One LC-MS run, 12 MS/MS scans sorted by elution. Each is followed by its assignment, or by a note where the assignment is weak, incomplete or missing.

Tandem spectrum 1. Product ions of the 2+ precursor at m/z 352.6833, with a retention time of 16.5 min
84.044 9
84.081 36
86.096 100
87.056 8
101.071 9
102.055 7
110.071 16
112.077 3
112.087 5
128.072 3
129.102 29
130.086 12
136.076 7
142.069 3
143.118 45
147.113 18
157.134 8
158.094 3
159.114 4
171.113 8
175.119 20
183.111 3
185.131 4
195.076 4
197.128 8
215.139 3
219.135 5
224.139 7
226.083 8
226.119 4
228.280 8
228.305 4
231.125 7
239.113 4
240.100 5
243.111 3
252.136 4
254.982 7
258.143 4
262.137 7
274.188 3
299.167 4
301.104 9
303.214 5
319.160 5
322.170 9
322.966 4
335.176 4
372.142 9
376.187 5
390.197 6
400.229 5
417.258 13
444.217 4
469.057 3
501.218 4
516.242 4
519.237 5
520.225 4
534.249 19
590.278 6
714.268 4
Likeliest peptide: LAEAGDK selected as M+1
Probability correct: 0.90
PTMs: none
Calculated mass: 702.3548 Da
From protein: Thioredoxin (778509, A0FDR1)
Location: 15-21
Matched peaks: 84.044 (Imm-E-18) | 84.081 (Imm-K-17) | 86.096 (Imm-L/I) | 102.055 (Imm-E) | 129.102 (y1-18) | 130.086 (y1-17) | 147.113 (y1) | 157.134 (a2) | 185.131 (b2) | 262.137 (y2) | 319.160 (y3) | 390.197 (y4) | 519.237 (y5) | 590.278 (y6)

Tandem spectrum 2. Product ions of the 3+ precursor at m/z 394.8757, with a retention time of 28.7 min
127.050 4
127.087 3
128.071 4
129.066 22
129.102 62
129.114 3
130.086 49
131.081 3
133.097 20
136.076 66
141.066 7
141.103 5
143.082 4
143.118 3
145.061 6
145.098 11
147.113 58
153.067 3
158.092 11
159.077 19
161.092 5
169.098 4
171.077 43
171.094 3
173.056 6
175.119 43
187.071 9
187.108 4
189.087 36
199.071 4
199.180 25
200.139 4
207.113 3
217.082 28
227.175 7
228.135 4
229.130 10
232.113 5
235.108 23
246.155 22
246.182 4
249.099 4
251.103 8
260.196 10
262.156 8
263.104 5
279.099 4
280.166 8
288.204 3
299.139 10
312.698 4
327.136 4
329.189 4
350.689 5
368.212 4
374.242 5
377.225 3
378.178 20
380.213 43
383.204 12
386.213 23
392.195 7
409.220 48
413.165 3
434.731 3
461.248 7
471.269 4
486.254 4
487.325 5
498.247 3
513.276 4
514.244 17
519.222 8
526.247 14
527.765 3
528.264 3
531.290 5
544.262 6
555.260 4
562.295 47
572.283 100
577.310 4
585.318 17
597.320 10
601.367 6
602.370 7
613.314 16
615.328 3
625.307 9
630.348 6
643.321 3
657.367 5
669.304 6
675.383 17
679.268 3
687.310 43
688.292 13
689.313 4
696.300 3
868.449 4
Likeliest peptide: KGEN[+0.9840]EHINLK
Probability correct: 0.90
PTMs: deamidation on N4
Calculated mass: 1181.6041 Da
From protein: Small ubiquitin-related modifier (Smt3, Q2VEW6)
Location: 6-15
Matched peaks: 129.102 (y1-18) | 130.086 (y1-17) | 147.113 (y1) | 169.098 (b2-17) | 260.196 (y2) | 312.698 (y5^2+) | 368.212 (y6-18^2+) | 374.242 (y3) | 413.165 (b4-17) | 434.731 (y7^2+) | 487.325 (y4) | 527.765 (y9^2+) | 528.264 (y9^2+ M+1) | 679.268 (b6-17) | 696.300 (b6) | 868.449 (y7)

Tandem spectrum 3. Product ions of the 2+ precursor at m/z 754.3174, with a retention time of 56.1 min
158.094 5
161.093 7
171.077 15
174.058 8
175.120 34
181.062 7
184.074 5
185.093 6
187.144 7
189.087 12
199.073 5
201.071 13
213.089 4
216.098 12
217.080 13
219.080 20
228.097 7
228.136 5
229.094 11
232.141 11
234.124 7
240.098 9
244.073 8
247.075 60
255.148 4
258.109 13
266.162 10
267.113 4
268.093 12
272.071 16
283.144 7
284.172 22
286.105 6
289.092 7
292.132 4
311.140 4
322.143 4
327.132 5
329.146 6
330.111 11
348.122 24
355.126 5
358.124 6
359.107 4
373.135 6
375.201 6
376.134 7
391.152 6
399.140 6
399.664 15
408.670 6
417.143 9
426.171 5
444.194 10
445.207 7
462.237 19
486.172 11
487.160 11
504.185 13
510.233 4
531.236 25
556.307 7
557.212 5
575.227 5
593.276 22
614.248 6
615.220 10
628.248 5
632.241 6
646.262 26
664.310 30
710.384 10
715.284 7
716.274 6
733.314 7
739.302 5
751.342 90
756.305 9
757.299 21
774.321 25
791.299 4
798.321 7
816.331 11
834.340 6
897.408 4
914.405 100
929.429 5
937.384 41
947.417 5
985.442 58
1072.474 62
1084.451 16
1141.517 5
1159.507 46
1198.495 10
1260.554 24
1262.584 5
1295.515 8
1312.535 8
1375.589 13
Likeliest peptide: MDTSSAYSAMSAER selected as M+1
Probability correct: 0.99
PTMs: none
Calculated mass: 1505.6126 Da
From protein: aralkylamine N-acetyltransferase (101737915, A0A8R2M2H8)
Location: 177-190
Matched peaks: 158.094 (y1-17) | 161.093 (TS-28 internal) | 171.077 (TS-18 internal) | 175.120 (y1) | 189.087 (TS internal) | 199.073 (DT-18 internal) | 217.080 (DT internal) | 219.080 (a2) | 247.075 (b2) | 330.111 (b3-18) | 348.122 (b3) | 375.201 (y3) | 417.143 (b4-18) | 445.207 (y4-17) | 462.237 (y4) | 593.276 (y5) | 664.310 (y6) | 751.342 (y7) | 914.405 (y8) | 985.442 (y9) | 1072.474 (y10) | 1159.507 (y11) | 1260.554 (y12) | 1375.589 (y13)

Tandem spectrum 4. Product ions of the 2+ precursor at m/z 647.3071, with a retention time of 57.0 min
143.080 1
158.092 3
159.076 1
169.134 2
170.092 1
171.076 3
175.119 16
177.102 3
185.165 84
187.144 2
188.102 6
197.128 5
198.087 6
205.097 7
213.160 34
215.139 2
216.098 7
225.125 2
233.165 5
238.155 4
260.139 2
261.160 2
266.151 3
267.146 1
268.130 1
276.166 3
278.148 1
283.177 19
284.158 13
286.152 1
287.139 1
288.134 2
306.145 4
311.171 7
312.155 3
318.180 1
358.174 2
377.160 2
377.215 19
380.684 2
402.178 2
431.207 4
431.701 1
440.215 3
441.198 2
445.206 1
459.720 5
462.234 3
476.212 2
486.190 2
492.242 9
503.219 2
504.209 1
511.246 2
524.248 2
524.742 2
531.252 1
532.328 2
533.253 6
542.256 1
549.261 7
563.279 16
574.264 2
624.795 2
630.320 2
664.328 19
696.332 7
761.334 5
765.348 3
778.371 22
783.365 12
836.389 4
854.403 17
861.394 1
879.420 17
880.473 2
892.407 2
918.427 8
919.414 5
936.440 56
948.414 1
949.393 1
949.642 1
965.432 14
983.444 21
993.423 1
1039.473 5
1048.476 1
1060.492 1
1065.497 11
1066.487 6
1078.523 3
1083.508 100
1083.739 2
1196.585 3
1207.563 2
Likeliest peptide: NTIE[-18.0106]ASFSSAER
Probability correct: 0.90
PTMs: dehydration on E4
Calculated mass: 1292.5997 Da
Matched peaks: 158.092 (y1-17) | 175.119 (y1) | 188.102 (a2) | 198.087 (b2-18) | 216.098 (b2) | 286.152 (y2-18) | 287.139 (y2-17) | 311.171 (b3-18) | 312.155 (b3-17) | 358.174 (y3-17) | 440.215 (b4) | 445.206 (y4-17) | 462.234 (y4) | 511.246 (b5) | 531.252 (y5-18) | 549.261 (y5) | 696.332 (y6) | 765.348 (y7-18) | 783.365 (y7) | 836.389 (y8-18) | 854.403 (y8) | 919.414 (b9) | 948.414 (y9-17) | 965.432 (y9) | 1078.523 (y10)

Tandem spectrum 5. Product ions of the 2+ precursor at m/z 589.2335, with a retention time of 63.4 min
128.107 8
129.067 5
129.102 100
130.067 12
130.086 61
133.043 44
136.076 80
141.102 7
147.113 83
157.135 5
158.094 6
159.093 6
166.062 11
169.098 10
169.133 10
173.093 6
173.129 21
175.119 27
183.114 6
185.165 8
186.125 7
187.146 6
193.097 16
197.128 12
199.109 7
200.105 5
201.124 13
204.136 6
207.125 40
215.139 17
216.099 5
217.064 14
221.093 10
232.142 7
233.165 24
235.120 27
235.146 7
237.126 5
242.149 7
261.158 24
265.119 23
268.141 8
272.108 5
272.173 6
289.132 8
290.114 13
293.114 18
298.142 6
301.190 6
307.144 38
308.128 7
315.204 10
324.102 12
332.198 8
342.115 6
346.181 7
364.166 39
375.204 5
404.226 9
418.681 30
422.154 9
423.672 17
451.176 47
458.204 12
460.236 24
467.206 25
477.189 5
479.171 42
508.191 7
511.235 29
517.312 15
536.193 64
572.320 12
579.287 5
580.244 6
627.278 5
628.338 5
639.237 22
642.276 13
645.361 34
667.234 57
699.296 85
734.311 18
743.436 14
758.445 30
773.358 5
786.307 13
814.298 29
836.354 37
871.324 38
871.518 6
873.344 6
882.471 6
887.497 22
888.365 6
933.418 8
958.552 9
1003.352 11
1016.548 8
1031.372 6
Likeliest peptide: C[+39.9949]TPHGMFGC[+57.0215]K
Probability correct: 0.75
Matched peaks: 129.102 (y1-18) | 130.086 (y1-17) | 133.043 (Imm-C(cam)) | 147.113 (y1) | 217.064 (a2) | 289.132 (y2-18) | 290.114 (y2-17) | 307.144 (y2) | 324.102 (b3-18) | 342.115 (b3) | 364.166 (y3) | 418.681 (y7^2+) | 451.176 (a4) | 467.206 (y8^2+) | 479.171 (b4) | 511.235 (y4) | 536.193 (b5) | 639.237 (a6) | 642.276 (y5) | 667.234 (b6) | 699.296 (y6) | 786.307 (a7) | 814.298 (b7) | 836.354 (y7) | 871.324 (b8)

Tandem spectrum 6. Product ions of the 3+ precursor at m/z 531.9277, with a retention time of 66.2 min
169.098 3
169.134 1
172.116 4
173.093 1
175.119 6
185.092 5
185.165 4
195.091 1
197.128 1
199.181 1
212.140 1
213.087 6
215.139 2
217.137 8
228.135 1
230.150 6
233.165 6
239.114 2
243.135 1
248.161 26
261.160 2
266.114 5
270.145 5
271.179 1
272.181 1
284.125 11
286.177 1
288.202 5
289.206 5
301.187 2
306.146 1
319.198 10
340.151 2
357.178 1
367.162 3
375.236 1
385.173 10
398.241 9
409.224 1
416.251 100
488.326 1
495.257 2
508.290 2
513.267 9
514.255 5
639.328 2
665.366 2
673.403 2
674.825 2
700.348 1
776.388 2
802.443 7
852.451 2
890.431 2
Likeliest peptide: MLGGSGSLNHMVYAR selected as M+1
Probability correct: 0.90
PTMs: none
Calculated mass: 1591.7599 Da
Matched peaks: 175.119 (y1) | 217.137 (a2) | 409.224 (y3) | 508.290 (y4) | 639.328 (y5) | 674.825 (y13^2+) | 776.388 (y6) | 890.431 (y7)

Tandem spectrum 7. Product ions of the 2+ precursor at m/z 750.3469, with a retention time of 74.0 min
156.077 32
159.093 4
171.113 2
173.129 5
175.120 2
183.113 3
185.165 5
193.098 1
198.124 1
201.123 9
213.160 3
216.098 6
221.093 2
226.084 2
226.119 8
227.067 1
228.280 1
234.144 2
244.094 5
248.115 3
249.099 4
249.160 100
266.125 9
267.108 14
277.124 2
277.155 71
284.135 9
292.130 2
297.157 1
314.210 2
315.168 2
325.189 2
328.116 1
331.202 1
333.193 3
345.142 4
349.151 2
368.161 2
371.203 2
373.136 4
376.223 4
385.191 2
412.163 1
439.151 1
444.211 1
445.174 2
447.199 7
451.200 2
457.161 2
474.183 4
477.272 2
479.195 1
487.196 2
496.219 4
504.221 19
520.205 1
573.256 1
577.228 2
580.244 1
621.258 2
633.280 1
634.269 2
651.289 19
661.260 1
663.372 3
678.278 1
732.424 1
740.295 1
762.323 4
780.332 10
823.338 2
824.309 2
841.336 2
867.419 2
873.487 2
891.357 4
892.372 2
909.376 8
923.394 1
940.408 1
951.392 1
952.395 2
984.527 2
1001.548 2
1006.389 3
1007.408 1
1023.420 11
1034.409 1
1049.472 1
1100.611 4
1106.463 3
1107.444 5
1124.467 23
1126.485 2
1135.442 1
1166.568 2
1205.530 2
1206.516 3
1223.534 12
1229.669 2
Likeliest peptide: YLVTNEEFGYQH
Probability correct: 0.99
PTMs: none
Calculated mass: 1498.6729 Da
Matched peaks: 156.077 (y1) | 173.129 (VT-28 internal) | 183.113 (VT-18 internal) | 185.165 (LV-28 internal) | 193.098 (GY-28 internal) | 201.123 (VT internal) | 213.160 (LV internal) | 216.098 (TN internal) | 221.093 (GY internal) | 226.084 (NE-18 internal) | 244.094 (NE internal) | 249.160 (a2) | 266.125 (y2-18) | 267.108 (y2-17) | 277.155 (b2) | 284.135 (y2) | 292.130 (YQ internal) | 297.157 (VTN-18 internal) | 314.210 (LVT internal) | 315.168 (VTN internal) | 345.142 (TNE internal) | 349.151 (GYQ internal) | 368.161 (FGY internal) | 373.136 (NEE internal) | 376.223 (b3) | 444.211 (VTNE internal) | 447.199 (y3) | 474.183 (TNEE internal) | 477.272 (b4) | 487.196 (y4-17) | 496.219 (FGYQ internal) | 504.221 (y4) | 520.205 (NEEF internal) | 634.269 (y5-17) | 651.289 (y5) | 762.323 (y6-18) | 780.332 (y6) | 891.357 (y7-18) | 909.376 (y7) | 1006.389 (y8-17) | 1023.420 (y8) | 1106.463 (y9-18) | 1107.444 (y9-17) | 1124.467 (y9) | 1205.530 (y10-18) | 1206.516 (y10-17) | 1223.534 (y10)

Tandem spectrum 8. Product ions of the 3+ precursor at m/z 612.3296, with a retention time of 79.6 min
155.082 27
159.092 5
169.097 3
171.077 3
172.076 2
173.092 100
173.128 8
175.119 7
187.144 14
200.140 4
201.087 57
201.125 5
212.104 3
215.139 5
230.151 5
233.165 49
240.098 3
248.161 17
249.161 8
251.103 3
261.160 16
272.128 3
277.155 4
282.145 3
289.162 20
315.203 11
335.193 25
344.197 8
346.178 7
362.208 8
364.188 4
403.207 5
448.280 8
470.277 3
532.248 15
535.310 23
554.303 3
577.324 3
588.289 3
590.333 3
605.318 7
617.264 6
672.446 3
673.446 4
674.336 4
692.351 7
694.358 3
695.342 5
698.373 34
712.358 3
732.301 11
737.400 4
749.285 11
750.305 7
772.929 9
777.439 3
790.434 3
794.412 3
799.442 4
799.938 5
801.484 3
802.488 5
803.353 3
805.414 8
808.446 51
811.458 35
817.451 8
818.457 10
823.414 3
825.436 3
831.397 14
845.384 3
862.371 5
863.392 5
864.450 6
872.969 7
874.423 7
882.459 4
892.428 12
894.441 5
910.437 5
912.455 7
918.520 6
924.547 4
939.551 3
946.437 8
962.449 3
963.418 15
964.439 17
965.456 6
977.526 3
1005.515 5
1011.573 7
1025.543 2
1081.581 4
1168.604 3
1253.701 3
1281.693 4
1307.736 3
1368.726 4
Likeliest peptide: AEAMRPAPSILYSLSTK
Probability correct: 0.75
Matched peaks: 159.092 (y3-18^2+) | 173.092 (a2) | 201.087 (b2) | 230.151 (y2-18) | 248.161 (y2) | 272.128 (b3) | 335.193 (y3) | 364.188 (b7^2+) | 448.280 (y4) | 535.310 (y5) | 590.333 (y11^2+) | 694.358 (b13^2+) | 698.373 (y6) | 794.412 (b15^2+) | 811.458 (y7) | 882.459 (y16^2+) | 924.547 (y8) | 1011.573 (y9)

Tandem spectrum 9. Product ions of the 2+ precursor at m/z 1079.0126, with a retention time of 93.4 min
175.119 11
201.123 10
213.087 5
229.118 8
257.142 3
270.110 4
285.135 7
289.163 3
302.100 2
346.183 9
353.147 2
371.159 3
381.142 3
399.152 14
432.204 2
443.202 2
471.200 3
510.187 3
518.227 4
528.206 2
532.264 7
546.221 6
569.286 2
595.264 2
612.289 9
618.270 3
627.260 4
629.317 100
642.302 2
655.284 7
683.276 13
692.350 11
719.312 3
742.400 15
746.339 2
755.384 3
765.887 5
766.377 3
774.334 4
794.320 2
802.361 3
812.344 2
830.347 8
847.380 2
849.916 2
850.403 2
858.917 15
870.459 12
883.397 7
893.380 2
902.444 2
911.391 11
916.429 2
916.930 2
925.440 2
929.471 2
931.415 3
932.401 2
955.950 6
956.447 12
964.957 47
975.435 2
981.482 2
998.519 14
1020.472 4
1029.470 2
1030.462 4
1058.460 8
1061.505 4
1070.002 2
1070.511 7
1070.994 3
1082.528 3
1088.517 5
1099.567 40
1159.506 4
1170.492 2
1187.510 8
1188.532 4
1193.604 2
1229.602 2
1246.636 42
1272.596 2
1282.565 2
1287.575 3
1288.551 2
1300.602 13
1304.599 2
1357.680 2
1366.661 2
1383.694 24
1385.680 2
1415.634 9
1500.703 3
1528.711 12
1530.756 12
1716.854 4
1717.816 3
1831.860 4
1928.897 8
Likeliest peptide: VEPDGEFHFTQQIPWGNR
Probability correct: 0.75
Matched peaks: 175.119 (y1) | 201.123 (a2) | 213.087 (PD internal) | 229.118 (b2) | 257.142 (FH-28 internal) | 270.110 (PDG internal) | 285.135 (FH internal) | 289.163 (y2) | 302.100 (DGE internal) | 346.183 (y3) | 399.152 (EPDG internal) | 432.204 (FHF internal) | 471.200 (GEFH internal) | 532.264 (y4) | 546.221 (PDGEF internal) | 612.289 (y5-17) | 627.260 (b6) | 629.317 (y5) | 683.276 (PDGEFH internal) | 692.350 (y11^2+) | 742.400 (y6) | 746.339 (a7) | 765.887 (y12^2+) | 774.334 (b7) | 849.916 (y14-18^2+) | 850.403 (y14-17^2+) | 858.917 (y14^2+) | 870.459 (y7) | 883.397 (a8) | 893.380 (b8-18) | 911.391 (b8) | 916.429 (y15^2+) | 916.930 (y15^2+ M+1) | 955.950 (y16-18^2+) | 956.447 (y16-17^2+) | 964.957 (y16^2+) | 998.519 (y8) | 1020.472 (y17-18^2+) | 1029.470 (y17^2+) | 1030.462 (a9) | 1058.460 (b9) | 1070.002 (p-18^2+) | 1099.567 (y9) | 1159.506 (b10) | 1229.602 (y10-17) | 1246.636 (y10) | 1287.575 (b11) | 1366.661 (y11-17) | 1383.694 (y11) | 1415.634 (b12) | 1528.711 (b13) | 1530.756 (y12) | 1831.860 (y15) | 1928.897 (y16)

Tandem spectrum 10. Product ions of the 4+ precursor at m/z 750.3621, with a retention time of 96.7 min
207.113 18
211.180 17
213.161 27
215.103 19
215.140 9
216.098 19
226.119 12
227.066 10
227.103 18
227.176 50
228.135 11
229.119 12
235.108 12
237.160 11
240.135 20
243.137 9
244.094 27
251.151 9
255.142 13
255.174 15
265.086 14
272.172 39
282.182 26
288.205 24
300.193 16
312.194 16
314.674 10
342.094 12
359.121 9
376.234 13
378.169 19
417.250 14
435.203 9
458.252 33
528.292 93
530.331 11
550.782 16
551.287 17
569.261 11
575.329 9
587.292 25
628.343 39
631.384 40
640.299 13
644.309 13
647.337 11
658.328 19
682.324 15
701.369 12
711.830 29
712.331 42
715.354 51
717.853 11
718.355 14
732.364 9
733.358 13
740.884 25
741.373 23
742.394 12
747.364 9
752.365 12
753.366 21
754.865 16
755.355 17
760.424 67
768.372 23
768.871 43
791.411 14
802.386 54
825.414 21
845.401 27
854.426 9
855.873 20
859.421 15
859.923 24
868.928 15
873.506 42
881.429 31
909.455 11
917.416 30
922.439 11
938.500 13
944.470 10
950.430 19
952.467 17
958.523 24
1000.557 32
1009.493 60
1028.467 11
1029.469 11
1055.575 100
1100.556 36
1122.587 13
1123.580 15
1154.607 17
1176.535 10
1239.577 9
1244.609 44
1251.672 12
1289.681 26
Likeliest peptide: RYDKEEEPEWFSGGPTSQLETIELR selected as M+2
Probability correct: 0.65
Close rivals: RYDKEEEPEWFSGGPTSQ[+0.9840]LETIELR selected as M+1, 0.20
Deamidation and a 13C precursor both add about 1 Da.
From protein: Eukaryotic translation initiation factor 4E transporter-like (A0A8R2QZT8)
Location: 347-371
Matched peaks under the best match: 288.205 (y2) | 417.250 (y3) | 435.203 (b3) | 530.331 (y4) | 631.384 (y5) | 755.355 (b11^2+) | 760.424 (y6) | 855.873 (b14^2+) | 873.506 (y7) | 922.439 (a7) | 950.430 (b7) | 1029.469 (b8-18) | 1176.535 (b9)

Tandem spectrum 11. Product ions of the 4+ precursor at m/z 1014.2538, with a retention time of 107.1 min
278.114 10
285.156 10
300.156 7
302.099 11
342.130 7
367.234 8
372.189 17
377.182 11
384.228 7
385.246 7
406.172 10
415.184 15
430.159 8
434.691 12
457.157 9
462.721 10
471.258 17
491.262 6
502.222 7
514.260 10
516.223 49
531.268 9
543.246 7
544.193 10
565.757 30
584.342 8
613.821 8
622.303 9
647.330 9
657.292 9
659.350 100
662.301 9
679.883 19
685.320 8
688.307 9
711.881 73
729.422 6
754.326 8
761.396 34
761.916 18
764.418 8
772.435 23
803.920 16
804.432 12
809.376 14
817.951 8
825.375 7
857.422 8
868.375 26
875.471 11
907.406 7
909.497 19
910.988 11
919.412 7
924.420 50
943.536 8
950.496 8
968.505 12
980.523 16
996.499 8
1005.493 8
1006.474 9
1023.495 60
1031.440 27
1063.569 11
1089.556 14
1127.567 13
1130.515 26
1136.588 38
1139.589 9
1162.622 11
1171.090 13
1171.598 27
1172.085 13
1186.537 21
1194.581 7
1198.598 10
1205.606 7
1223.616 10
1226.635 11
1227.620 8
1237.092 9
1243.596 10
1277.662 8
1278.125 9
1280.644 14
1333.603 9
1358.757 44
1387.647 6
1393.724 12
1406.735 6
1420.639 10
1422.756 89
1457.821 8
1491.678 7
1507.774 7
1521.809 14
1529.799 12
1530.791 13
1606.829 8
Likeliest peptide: H[+15.9949]VC[+57.0215]NNLNYVISGINVYNQDADIVPVVM[+15.9949]AHLPAGTSAR
Probability correct: 0.70
Matched peaks: 278.114 (NY internal) | 285.156 (GIN internal) | 300.156 (ADI internal) | 302.099 (DAD internal) | 372.189 (SGIN internal) | 377.182 (NYV internal) | 384.228 (GINV internal) | 406.172 (YNQ internal) | 415.184 (DADI internal) | 430.159 (QDAD internal) | 434.691 (b7^2+) | 491.262 (y5) | 516.223 (b8^2+) | 565.757 (b9^2+) | 613.821 (y12^2+) | 622.303 (b10^2+) | 659.350 (y7) | 679.883 (y14-64^2+) | 685.320 (b12-18^2+) | 711.881 (y14^2+) | 754.326 (b6) | 772.435 (y8) | 817.951 (y16^2+) | 857.422 (b15^2+) | 868.375 (b7) | 875.471 (y17^2+) | 909.497 (y9) | 910.988 (y18^2+) | 968.505 (y19^2+) | 980.523 (y10) | 1031.440 (b8) | 1063.569 (y11-64) | 1089.556 (y21^2+) | 1127.567 (y11) | 1130.515 (b9) | 1171.090 (y22^2+) | 1171.598 (y22^2+ M+1) | 1226.635 (y12) | 1243.596 (b10) | 1358.757 (y14-64) | 1387.647 (b12) | 1422.756 (y14) | 1457.821 (y15-64)

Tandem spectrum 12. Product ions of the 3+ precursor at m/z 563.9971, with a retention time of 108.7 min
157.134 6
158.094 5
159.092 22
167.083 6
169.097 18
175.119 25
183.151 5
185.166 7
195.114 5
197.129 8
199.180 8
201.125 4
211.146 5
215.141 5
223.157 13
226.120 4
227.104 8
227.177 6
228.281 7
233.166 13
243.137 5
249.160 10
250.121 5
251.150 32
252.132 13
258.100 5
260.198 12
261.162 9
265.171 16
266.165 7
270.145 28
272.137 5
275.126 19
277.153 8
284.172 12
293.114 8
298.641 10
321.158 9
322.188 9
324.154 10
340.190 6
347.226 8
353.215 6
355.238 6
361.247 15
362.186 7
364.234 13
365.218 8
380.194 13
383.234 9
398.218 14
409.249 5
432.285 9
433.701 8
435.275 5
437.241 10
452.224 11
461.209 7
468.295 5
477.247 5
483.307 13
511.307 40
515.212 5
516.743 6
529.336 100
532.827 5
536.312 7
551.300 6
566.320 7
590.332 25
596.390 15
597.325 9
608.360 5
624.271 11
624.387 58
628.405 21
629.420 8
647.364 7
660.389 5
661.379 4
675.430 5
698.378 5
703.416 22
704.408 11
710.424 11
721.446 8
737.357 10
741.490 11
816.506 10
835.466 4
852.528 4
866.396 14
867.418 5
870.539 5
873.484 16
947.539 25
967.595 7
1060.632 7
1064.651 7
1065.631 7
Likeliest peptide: HLEPLIIYLEALHK selected as M+1
Probability correct: 0.99
PTMs: none
Calculated mass: 1687.9661 Da
From protein: Vacuolar protein sorting-associated protein 11 homolog (A0A8R2M667)
Location: 408-421
Matched peaks: 223.157 (a2) | 251.150 (b2) | 284.172 (y2) | 362.186 (b3-18) | 380.194 (b3) | 437.241 (y7^2+) | 468.295 (y4) | 477.247 (b4) | 590.332 (b5) | 703.416 (b6) | 710.424 (y6) | 816.506 (b7) | 873.484 (y7)

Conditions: The analysed material came from Bombyx mori. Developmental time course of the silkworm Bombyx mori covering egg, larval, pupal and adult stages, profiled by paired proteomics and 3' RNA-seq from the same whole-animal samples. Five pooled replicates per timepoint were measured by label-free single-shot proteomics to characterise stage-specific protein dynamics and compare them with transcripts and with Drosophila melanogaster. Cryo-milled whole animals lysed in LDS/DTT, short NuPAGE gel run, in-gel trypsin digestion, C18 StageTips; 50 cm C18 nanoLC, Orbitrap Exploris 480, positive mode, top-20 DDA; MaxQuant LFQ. Experimental condition: material: whole animal; time: egg, freshly laid (white); stage: egg. The peptides come from proteins digested with trypsin. Instrument = Orbitrap Exploris 480; fragmentation = HCD.